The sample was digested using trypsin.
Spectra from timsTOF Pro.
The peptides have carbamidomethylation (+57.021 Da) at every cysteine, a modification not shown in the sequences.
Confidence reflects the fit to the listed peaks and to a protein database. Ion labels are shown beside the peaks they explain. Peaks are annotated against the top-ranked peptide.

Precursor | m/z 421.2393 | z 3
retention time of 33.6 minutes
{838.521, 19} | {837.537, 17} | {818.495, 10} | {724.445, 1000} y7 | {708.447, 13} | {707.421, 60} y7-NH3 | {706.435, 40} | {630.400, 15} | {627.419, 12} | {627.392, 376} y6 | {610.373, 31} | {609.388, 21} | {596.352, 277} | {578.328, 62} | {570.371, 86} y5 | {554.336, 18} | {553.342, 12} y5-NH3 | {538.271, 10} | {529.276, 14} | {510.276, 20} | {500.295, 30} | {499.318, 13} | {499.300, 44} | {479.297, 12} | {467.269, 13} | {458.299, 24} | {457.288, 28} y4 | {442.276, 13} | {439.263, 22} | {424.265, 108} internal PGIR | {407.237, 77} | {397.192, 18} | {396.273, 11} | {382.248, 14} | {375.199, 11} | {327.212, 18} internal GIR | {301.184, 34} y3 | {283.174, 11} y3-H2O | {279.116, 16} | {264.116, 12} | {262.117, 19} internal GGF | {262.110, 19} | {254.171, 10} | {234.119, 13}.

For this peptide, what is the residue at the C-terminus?
Lysine, i.e. K.

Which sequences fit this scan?
  YGGFLPGIRPGK (0.99)

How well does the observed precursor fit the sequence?
We calculate m/z 421.2399, so the error is -1.4 ppm.

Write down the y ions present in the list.
y3, y4, y5, y6 and y7.

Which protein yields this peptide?
Protein translocase subunit SecY (secY, A0A0H3C710), residues 355 to 366.

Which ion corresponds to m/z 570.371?
The ion observed at m/z 570.371 is y5. It represents the last 5 residues (IRPGK), charge 1+.